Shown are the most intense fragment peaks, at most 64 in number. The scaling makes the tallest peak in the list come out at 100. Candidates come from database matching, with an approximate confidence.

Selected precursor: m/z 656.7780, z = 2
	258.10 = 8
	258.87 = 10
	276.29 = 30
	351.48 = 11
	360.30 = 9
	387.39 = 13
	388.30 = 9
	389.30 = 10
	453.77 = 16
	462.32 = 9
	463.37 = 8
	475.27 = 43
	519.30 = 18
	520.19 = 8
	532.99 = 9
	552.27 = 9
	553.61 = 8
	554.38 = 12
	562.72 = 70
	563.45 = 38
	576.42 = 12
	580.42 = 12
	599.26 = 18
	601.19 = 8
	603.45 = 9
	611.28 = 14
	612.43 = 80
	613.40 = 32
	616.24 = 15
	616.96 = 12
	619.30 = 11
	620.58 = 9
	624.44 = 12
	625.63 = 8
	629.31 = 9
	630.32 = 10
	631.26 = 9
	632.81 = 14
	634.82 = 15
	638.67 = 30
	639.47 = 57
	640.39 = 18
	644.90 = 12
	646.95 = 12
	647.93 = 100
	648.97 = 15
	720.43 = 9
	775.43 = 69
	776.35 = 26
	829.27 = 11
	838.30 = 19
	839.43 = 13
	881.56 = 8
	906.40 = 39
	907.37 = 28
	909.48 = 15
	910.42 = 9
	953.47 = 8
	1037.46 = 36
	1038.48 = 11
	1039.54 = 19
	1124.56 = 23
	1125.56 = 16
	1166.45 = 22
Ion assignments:
258.10: b3-H2O
276.29: y2 or b3
453.77: y7²⁺
475.27: y4
519.30: y8²⁺ or b9²⁺
562.72: y9²⁺
612.43: y5
613.40: y5 iso1
647.93: parent-H2O²⁺
775.43: y6
776.35: y6 iso1
838.30: b7
839.43: b7 iso1
906.40: y7
907.37: y7 iso1
909.48: b8
910.42: b8 iso1
1037.46: y8
1038.48: y8 iso1
1124.56: y9
1125.56: y9 iso1
1166.45: b10
Possible sequences:
1. GMSMMYHAQEK [99%]
Modified residues: none
Chemical formula: C54H85N15O17S3
Monoisotopic mass: 1311.5410 Da
Explained intensity: 56%
Bond coverage: 8 of 10

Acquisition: The study's record names Bathymodiolus thermophilus and Bathymodiolus azoricus. Recorded for this sample: material: gill tissue. Cleavage enzyme: trypsin. MS2 resolution: low (0.5 m/z tolerance).